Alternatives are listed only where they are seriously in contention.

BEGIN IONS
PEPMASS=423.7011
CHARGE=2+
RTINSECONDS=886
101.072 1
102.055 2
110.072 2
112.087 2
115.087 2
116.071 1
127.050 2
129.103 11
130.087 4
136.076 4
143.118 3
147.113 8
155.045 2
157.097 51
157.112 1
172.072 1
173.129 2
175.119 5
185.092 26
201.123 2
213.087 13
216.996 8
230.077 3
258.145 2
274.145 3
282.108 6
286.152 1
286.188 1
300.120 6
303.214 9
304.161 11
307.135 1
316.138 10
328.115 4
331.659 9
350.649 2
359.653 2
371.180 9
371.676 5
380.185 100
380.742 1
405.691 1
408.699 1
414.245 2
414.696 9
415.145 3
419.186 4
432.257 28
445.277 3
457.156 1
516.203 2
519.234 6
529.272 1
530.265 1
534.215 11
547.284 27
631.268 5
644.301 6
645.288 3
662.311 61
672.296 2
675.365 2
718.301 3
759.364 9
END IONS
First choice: SPDDERK
Reliability: 99%
Mods: none; Elemental formula: C33H55N11O15; Calculated mass: 845.3879 Da; Precursor mass error: -0.3 ppm; Intensity explained: 80%; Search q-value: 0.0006; Precursor neutral mass: 845.388 Da; Order not fixed by the main ion series: none
Ion assignments:
147.113 y1+ +K
303.214 y2+ +R
432.257 y3+ +E
547.284 y4+ +D
274.145 y4++
662.311 y5+ +D
331.659 y5++
759.364 y6+ +P
380.185 y6++
185.092 b2+ +SP
300.120 b3+ +D
415.145 b4+ +D
350.649 b6++ +ER
129.103 y1-H2O+
130.087 y1-NH3+
286.188 y2-NH3+
414.245 y3-H2O+
529.272 y4-H2O+
644.301 y5-H2O+
645.288 y5-NH3+
371.180 y6-H2O++
371.676 y6-NH3++
282.108 b3-H2O+
157.097 a2+
414.696 parent-H2O++
213.087 int PD
286.152 int ER
328.115 int PDD
457.156 int PDDE
516.203 int DDER
102.055 immonium E
112.087 immonium R-NH3

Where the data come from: The peptides result from digestion with trypsin. The method of fragmentation was HCD.